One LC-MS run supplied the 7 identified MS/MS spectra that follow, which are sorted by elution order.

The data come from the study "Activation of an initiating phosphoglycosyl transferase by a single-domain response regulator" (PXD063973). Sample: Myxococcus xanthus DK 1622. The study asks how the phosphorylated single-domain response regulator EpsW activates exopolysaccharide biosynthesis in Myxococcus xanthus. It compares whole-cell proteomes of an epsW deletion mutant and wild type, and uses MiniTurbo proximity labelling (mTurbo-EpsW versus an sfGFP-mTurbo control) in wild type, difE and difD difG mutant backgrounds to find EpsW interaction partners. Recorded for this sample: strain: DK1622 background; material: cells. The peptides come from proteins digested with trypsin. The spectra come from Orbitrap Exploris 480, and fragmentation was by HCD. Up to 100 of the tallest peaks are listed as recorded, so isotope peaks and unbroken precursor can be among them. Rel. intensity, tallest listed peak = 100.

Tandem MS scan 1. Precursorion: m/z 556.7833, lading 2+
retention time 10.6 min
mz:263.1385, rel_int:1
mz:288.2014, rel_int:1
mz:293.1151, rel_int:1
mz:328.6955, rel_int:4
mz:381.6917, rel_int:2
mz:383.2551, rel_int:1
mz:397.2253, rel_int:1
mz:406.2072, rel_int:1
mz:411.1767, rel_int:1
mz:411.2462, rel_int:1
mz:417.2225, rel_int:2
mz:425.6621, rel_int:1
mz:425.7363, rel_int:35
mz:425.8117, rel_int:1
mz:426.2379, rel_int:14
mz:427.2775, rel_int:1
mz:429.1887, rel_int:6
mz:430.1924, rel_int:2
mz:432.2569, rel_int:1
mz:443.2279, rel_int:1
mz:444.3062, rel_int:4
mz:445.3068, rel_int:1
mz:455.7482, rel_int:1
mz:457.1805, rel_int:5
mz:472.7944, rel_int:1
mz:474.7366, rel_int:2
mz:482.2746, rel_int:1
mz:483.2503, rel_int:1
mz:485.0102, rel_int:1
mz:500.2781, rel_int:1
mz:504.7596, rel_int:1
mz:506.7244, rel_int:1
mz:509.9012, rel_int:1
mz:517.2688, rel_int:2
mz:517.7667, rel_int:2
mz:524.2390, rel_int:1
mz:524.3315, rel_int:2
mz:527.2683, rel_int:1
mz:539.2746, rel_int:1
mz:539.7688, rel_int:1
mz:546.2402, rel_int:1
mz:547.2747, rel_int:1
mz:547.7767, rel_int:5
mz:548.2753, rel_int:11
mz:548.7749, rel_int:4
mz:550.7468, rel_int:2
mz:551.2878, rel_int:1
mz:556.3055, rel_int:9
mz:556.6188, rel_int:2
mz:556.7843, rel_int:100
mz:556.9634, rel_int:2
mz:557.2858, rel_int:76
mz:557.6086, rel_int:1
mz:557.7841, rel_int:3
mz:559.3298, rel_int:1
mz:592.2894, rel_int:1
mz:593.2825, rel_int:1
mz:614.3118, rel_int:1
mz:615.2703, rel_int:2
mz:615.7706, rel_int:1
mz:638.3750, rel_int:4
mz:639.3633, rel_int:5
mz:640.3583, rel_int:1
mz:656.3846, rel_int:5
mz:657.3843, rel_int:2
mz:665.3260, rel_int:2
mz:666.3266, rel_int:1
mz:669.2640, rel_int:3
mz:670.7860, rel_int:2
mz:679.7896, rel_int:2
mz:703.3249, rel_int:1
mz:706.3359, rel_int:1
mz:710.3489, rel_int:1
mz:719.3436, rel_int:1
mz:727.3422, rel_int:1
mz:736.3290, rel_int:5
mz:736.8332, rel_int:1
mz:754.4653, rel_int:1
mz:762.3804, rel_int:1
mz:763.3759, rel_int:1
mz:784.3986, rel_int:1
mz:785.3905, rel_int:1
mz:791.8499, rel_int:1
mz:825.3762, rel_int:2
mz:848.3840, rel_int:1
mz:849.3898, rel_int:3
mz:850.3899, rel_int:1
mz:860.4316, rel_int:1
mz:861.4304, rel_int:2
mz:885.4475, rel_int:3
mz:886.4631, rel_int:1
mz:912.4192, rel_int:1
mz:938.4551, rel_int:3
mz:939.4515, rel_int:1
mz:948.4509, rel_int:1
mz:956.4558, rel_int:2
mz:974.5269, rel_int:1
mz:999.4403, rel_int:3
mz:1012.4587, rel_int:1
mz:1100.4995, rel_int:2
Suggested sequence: FDGHPDLRR
ID confidence: high
Ions assigned:
328.6955	y5^2+
397.2253	y6^2+
417.2225	y7-17^2+
425.7363	y7^2+
426.2379	y7^2+ iso1
427.2775	y3-17
429.1887	a4
430.1924	a4 iso1
444.3062	y3
445.3068	y3 iso1
457.1805	b4
474.7366	y8-17^2+
482.2746	internal PDLR
483.2503	y8^2+
547.7767	precursor-18^2+
548.2753	precursor-17^2+
548.7749	precursor-17^2+ iso1
556.7843	precursor^2+
557.2858	precursor^2+ iso1
557.7841	precursor^2+ iso2
559.3298	y4
638.3750	y5-18
639.3633	y5-17
656.3846	y5
657.3843	y5 iso1
669.2640	b6
938.4551	b8
939.4515	b8 iso1
Probably mixed in: AQIEETSSDYDREK [z=3] - y3 432.2569, y5 710.3489, y6 825.3762, y8 999.4403

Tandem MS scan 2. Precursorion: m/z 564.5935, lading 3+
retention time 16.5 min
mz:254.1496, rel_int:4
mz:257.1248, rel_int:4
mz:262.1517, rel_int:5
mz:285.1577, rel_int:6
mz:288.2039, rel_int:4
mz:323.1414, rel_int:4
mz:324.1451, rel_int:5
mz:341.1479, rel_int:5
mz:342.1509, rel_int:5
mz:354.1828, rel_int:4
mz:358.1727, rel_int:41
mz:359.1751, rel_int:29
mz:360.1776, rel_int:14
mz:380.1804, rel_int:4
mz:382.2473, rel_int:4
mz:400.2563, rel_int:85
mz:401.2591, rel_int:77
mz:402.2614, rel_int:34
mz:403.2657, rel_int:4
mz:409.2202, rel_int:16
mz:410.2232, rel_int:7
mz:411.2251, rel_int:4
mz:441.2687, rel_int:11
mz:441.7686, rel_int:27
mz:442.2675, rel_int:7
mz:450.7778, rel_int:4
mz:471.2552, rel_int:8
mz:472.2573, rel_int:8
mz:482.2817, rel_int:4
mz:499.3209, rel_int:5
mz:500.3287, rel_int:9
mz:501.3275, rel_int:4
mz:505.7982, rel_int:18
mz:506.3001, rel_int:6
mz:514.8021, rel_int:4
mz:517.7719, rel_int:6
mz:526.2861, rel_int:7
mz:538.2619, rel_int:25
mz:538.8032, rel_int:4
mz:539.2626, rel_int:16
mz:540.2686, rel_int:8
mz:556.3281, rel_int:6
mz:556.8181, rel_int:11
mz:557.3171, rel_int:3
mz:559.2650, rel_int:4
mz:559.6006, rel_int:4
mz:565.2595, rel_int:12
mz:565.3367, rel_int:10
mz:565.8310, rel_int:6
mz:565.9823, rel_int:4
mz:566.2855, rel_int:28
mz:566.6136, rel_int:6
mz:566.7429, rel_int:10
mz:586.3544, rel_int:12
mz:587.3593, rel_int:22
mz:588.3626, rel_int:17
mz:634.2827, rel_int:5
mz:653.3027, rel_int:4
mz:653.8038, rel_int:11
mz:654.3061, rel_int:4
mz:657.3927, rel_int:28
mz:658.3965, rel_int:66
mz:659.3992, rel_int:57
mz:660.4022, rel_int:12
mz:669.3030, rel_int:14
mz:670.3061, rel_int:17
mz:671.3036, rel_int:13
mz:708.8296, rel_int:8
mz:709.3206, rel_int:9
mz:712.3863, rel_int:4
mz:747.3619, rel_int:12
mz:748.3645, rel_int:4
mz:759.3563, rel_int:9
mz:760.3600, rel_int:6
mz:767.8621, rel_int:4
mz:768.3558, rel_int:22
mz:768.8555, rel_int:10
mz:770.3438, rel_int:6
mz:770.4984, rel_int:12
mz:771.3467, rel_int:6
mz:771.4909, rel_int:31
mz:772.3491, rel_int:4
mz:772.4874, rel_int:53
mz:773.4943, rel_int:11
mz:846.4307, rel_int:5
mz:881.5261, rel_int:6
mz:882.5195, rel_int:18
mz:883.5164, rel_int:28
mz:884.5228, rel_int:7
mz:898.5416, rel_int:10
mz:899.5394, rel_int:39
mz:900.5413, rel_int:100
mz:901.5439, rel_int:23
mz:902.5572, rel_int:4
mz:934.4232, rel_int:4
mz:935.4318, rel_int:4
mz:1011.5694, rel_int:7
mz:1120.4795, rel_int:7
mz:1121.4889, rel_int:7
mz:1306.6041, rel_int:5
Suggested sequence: SATQGKGEYTMEFSR
ID confidence: fairly high
Ions assigned:
262.1517	y2
380.1804	b8^2+
409.2202	y3
410.2232	y3 iso1
411.2251	y3 iso2
538.2619	y4
539.2626	y4 iso1
540.2686	y4 iso2
669.3030	y5
759.3563	b8
760.3600	b8 iso1
770.3438	y6
771.3467	y6 iso1
772.3491	y6 iso2
Probably mixed in: TQQIASVPVGK [z=2] - b3 358.1727, y4 400.2563, b4 471.2552, y5 499.3209, y6 586.3544, y7 657.3927, y9 898.5416

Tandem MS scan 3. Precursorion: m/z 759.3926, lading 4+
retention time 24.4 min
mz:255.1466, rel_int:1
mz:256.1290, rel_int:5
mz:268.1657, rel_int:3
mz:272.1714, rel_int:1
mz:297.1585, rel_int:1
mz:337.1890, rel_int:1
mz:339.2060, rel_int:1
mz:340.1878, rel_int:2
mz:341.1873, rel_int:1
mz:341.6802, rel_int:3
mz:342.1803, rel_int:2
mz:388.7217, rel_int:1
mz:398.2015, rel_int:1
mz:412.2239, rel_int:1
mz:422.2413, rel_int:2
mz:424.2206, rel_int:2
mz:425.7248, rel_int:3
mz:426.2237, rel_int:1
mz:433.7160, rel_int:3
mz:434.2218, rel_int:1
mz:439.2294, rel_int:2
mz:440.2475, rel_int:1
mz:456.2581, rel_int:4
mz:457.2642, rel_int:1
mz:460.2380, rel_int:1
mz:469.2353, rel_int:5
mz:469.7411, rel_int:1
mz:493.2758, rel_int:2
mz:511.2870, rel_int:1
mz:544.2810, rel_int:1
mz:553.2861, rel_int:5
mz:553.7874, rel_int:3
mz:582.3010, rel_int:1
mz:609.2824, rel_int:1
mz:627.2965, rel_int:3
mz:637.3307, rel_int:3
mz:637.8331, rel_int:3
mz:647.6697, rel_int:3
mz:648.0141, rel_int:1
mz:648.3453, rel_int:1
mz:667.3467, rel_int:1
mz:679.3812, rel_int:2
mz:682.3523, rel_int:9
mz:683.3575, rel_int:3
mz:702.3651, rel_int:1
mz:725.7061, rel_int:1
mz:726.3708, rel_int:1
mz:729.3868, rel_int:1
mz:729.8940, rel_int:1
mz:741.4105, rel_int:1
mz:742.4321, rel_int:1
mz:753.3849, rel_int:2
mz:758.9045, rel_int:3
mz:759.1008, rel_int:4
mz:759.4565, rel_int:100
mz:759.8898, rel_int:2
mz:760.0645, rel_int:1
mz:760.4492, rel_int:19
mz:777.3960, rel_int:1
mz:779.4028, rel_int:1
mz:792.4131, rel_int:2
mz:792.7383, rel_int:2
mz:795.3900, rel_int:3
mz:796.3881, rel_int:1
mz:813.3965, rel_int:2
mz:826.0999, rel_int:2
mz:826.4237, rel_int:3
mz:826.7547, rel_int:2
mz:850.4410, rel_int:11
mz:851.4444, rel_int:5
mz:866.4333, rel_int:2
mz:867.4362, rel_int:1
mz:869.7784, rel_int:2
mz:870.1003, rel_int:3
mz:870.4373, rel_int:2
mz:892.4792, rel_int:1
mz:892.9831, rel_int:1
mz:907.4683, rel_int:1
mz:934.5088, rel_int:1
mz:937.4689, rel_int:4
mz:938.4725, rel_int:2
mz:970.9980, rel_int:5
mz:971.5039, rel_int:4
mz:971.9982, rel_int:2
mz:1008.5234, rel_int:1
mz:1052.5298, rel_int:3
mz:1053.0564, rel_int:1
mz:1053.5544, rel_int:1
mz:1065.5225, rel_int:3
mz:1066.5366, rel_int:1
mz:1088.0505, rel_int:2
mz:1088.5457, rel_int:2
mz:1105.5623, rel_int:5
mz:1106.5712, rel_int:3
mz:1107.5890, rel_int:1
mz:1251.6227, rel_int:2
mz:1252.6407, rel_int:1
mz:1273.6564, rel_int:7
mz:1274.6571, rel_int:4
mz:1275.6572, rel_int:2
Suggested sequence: SVPLEEGTPAAAQPVAATAPAPASPAPEPSPR
ID confidence: high
Ions assigned:
255.1466	y2-17
256.1290	internal GTP
268.1657	internal PVA
272.1714	y2
297.1585	internal AQP
337.1890	internal APAP
339.2060	internal PVAA
340.1878	internal PLE
341.6802	y6^2+
342.1803	internal AAAQ
424.2206	internal PAPAS
425.7248	y8^2+
426.2237	y8^2+ iso1
439.2294	y4-17
440.2475	internal PVAAT
456.2581	y4
457.2642	y4 iso1
460.2380	y9-18^2+
469.2353	y9^2+
469.7411	y9^2+ iso1
511.2870	internal PVAATA
544.2810	y11-18^2+
553.2861	y11^2+
553.7874	y11^2+ iso1
627.2965	internal PLEEGT
637.3307	y13^2+
637.8331	y13^2+ iso1
682.3523	y6
683.3575	y6 iso1
753.3849	y7
795.3900	b8-18
796.3881	b8-18 iso1
813.3965	b8
850.4410	y8
851.4444	y8 iso1
892.4792	y19^2+
892.9831	y19^2+ iso1
937.4689	y9
938.4725	y9 iso1
1008.5234	y10
1052.5298	b11
1105.5623	y11
1106.5712	y11 iso1
1251.6227	b13
1273.6564	y13
1274.6571	y13 iso1
1275.6572	y13 iso2

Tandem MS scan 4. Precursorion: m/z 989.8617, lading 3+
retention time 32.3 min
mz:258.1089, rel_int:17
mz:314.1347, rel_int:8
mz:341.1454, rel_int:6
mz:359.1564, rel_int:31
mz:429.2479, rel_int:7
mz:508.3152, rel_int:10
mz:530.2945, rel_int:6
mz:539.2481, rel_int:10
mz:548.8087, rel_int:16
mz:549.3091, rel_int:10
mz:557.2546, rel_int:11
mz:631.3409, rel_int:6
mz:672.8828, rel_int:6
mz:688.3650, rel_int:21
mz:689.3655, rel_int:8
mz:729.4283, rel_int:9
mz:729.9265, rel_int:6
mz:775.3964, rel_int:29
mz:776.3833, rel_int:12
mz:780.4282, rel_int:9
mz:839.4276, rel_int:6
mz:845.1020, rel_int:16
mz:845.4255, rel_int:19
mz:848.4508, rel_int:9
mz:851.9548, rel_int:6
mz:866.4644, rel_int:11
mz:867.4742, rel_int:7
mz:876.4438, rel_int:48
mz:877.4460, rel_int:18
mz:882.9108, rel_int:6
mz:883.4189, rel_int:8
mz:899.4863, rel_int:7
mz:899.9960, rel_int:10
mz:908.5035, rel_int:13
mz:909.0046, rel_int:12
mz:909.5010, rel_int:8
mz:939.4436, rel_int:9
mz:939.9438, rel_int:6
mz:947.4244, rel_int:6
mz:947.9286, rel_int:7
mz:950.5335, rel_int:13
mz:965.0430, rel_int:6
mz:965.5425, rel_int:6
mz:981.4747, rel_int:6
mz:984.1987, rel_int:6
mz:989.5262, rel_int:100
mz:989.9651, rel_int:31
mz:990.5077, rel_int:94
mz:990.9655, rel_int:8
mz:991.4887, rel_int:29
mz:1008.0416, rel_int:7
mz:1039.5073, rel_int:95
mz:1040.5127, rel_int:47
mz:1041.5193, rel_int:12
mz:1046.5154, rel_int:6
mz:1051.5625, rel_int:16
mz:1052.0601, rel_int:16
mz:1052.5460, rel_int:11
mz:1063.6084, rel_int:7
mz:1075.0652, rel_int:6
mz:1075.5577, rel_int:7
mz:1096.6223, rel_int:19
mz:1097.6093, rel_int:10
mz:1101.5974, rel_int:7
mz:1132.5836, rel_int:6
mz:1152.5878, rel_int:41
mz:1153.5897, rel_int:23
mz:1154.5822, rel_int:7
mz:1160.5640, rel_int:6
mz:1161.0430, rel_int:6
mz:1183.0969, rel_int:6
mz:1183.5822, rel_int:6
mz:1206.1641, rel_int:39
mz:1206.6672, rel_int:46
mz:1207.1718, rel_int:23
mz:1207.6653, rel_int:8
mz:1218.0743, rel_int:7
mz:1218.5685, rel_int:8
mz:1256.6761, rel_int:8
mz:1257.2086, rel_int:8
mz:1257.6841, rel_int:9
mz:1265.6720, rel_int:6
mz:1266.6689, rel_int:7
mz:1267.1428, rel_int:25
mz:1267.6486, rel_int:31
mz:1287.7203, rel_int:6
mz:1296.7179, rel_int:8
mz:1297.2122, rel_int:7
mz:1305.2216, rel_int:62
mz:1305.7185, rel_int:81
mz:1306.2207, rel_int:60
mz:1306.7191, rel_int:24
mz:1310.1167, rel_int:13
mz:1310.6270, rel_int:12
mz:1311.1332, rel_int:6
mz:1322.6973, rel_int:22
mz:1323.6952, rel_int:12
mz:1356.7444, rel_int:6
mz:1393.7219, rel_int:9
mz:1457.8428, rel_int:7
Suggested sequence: GAETPTPLVSPKPADLAGLIYTSGTTGQPK
ID confidence: high
Ions assigned:
258.1089	b3
341.1454	b4-18
359.1564	b4
429.2479	y4
508.3152	internal PTPLV
530.2945	y5
539.2481	b6-18
557.2546	b6
631.3409	y6
688.3650	y7
689.3655	y7 iso1
775.3964	y8
848.4508	b9-18
851.9548	b18^2+
866.4644	b9
867.4742	b9 iso1
876.4438	y9
877.4460	y9 iso1
899.4863	b19-18^2+
899.9960	b19-17^2+
908.5035	b19^2+
909.0046	b19^2+ iso1
909.5010	b19^2+ iso2
965.0430	b20^2+
965.5425	b20^2+ iso1
1008.0416	y20^2+
1039.5073	y10
1040.5127	y10 iso1
1041.5193	y10 iso2
1051.5625	y21^2+
1052.0601	y21^2+ iso1
1152.5878	y11
1153.5897	y11 iso1
1206.1641	y24^2+
1206.6672	y24^2+ iso1
1207.1718	y24^2+ iso2
1207.6653	y24^2+ iso3
1256.6761	y25^2+
1257.6841	b13-18
1265.6720	y12
1266.6689	y12 iso1
1296.7179	y26-17^2+
1297.2122	y26-17^2+ iso1
1305.2216	y26^2+
1305.7185	y26^2+ iso1
1306.2207	y26^2+ iso2
1306.7191	y26^2+ iso3
1322.6973	y13
1323.6952	y13 iso1
1393.7219	y14

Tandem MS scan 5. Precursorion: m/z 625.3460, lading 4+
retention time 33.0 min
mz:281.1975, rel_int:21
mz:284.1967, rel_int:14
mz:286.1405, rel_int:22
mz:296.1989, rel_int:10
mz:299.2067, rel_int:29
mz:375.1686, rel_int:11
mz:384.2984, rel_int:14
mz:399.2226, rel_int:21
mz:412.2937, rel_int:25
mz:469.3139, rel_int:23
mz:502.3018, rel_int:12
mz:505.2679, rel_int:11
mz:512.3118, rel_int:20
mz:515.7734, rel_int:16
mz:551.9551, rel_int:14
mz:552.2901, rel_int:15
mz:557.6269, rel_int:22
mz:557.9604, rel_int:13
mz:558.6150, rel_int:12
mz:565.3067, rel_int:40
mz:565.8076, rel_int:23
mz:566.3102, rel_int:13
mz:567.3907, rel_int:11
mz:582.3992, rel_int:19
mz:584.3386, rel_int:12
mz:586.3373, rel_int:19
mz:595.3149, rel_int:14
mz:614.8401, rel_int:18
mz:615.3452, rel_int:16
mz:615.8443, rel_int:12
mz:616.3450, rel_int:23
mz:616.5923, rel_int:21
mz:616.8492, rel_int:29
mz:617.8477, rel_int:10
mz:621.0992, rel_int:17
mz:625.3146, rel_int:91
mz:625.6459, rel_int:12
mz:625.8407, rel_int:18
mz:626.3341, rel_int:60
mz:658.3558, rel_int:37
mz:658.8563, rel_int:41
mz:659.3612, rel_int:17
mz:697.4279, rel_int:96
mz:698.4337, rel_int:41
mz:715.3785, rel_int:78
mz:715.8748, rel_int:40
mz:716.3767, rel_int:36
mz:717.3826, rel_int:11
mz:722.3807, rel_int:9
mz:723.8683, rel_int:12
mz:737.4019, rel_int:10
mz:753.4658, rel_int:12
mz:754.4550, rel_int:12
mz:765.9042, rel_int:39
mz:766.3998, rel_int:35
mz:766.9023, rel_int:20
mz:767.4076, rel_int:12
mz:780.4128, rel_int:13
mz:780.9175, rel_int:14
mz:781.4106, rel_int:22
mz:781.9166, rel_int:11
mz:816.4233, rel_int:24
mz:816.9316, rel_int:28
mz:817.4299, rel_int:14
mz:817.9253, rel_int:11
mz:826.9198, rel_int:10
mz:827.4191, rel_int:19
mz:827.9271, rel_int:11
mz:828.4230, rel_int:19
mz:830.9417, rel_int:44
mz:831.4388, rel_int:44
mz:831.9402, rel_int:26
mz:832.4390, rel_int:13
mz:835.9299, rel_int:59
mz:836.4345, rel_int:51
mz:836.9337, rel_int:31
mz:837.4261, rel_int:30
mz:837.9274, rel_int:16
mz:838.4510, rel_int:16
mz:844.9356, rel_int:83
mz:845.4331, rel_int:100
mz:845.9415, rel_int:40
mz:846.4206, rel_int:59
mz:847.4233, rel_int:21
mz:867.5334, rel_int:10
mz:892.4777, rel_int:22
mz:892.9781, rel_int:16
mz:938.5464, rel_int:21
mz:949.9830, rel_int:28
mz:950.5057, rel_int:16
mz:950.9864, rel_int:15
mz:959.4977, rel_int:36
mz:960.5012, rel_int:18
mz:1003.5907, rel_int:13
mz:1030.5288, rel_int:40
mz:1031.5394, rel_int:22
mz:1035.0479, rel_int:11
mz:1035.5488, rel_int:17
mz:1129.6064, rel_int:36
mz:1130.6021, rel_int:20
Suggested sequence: GKIIGIDLGTTNSVVAIMEGREPK
ID confidence: high
Ions assigned:
281.1975	b3-18
284.1967	internal IIG
286.1405	internal GID
299.2067	b3
384.2984	a4
399.2226	internal IGID
412.2937	b4
469.3139	b5
515.7734	y9^2+
565.3067	y10^2+
565.8076	y10^2+ iso1
566.3102	y10^2+ iso2
582.3992	b6
586.3373	y5
614.8401	y11^2+
615.3452	y11^2+ iso1
615.8443	y11^2+ iso2
621.0992	precursor-17^4+
658.3558	y12^2+
658.8563	y12^2+ iso1
659.3612	y12^2+ iso2
697.4279	b7
698.4337	b7 iso1
715.3785	y6
716.3767	y6 iso1
717.3826	y6 iso2
765.9042	y14^2+
766.3998	y14^2+ iso1
766.9023	y14^2+ iso2
767.4076	y14^2+ iso3
816.4233	y15^2+
816.9316	y15^2+ iso1
817.4299	y15^2+ iso2
817.9253	y15^2+ iso3
835.9299	y16-18^2+
836.4345	y16-18^2+ iso1
836.9337	y16-18^2+ iso2
844.9356	y16^2+
845.4331	y16^2+ iso1
845.9415	y16^2+ iso2
846.4206	y7
847.4233	y7 iso1
867.5334	b9
892.4777	y17-18^2+
892.9781	y17-18^2+ iso1
949.9830	y18-18^2+
959.4977	y8
960.5012	y8 iso1
1030.5288	y9
1031.5394	y9 iso1
1035.0479	y20-18^2+
1035.5488	y20-17^2+
1129.6064	y10
1130.6021	y10 iso1

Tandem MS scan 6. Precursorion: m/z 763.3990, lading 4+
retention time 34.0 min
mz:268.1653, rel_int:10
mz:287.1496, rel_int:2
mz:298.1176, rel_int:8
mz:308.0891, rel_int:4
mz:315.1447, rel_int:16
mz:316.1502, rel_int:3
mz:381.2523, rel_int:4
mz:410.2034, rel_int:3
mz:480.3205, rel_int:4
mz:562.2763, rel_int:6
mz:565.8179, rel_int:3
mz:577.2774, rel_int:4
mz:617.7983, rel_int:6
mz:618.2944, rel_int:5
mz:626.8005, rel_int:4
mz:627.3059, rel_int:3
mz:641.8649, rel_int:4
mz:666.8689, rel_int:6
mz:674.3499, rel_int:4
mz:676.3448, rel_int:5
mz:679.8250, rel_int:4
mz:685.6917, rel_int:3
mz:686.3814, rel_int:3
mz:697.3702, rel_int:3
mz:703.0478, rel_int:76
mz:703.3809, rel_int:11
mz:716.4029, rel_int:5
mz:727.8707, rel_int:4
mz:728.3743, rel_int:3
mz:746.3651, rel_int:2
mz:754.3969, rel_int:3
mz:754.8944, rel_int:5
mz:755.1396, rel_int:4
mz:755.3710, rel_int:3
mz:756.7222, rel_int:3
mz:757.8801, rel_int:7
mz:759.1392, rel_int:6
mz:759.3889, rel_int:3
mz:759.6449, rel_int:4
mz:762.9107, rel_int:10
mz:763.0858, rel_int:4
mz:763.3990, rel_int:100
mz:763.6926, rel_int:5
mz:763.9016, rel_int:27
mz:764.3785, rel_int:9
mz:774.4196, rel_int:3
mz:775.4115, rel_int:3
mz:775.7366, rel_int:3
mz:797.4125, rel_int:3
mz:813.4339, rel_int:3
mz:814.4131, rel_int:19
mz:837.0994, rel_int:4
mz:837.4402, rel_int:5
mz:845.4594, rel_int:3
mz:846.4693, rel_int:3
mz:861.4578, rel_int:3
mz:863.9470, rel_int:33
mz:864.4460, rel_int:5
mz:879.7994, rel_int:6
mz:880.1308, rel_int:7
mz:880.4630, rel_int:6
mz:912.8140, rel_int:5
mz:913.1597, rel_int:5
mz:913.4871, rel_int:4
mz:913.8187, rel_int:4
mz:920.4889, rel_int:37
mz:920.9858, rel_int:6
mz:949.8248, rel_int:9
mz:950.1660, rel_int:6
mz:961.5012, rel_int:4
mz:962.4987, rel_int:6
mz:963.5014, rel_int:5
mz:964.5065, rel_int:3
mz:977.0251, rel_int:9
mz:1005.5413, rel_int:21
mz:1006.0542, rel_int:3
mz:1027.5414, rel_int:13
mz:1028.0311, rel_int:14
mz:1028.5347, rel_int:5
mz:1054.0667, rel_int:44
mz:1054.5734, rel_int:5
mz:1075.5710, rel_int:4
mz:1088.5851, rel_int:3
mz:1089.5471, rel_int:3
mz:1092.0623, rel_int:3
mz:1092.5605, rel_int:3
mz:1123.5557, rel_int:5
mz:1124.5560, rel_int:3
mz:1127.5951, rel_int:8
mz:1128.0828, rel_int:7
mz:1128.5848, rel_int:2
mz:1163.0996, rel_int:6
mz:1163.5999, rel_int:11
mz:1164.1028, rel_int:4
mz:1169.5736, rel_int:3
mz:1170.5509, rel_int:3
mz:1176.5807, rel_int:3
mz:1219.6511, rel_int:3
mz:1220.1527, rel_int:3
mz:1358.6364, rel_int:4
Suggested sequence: WQVGAALAAEPHLLLLDEPTNHLDAEAR
ID confidence: fairly high
Ions assigned:
287.1496	a2
298.1176	b2-17
315.1447	b2
316.1502	b2 iso1
562.2763	y10^2+
617.7983	y11-18^2+
618.2944	y11-18^2+ iso1
626.8005	y11^2+
627.3059	y11^2+ iso1
674.3499	y6
759.1392	precursor-17^4+
759.3889	precursor-17^4+ iso1
759.6449	precursor-17^4+ iso2
763.3990	precursor^4+
775.7366	y21^3+
797.4125	y14^2+
813.4339	y22^3+
837.0994	y23^3+
837.4402	y23^3+ iso1
879.7994	y25^3+
880.1308	y25^3+ iso1
880.4630	y25^3+ iso2
912.8140	y26^3+
1027.5414	y18^2+
1092.0623	y19^2+
1092.5605	y19^2+ iso1
1123.5557	y10
1124.5560	y10 iso1
1127.5951	y20^2+
1163.0996	y21^2+
1163.5999	y21^2+ iso1
1164.1028	y21^2+ iso2
1219.6511	y22^2+
1220.1527	y22^2+ iso1

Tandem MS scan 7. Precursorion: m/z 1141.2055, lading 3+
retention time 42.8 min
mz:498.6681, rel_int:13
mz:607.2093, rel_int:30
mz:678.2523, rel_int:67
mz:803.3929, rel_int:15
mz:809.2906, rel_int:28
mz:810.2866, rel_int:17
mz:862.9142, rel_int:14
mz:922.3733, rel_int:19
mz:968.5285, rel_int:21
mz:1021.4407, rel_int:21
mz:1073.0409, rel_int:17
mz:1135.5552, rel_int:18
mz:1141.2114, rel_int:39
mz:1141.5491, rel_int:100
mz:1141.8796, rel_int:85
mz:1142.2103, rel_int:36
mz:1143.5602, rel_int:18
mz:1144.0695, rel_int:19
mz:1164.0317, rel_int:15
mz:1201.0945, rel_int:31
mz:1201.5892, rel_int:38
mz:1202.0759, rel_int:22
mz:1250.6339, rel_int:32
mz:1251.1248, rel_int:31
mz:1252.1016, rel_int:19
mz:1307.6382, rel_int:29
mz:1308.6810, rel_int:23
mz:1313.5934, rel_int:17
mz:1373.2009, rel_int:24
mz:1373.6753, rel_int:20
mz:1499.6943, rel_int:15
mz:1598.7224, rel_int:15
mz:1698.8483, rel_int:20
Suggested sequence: [-17.0265]-QHNEDAMLVDAALGLYVVADGMGGHAAGEVASNR
ID confidence: fairly high
Ions assigned:
607.2093	b5
678.2523	b6
803.3929	y8
809.2906	b7
810.2866	b7 iso1
862.9142	b16^2+
922.3733	b8
1021.4407	b9
1143.5602	y24^2+
1144.0695	y24^2+ iso1
1201.0945	y25^2+
1201.5892	y25^2+ iso1
1250.6339	y26^2+
1251.1248	y26^2+ iso1
1313.5934	y14
1499.6943	y16
1598.7224	y17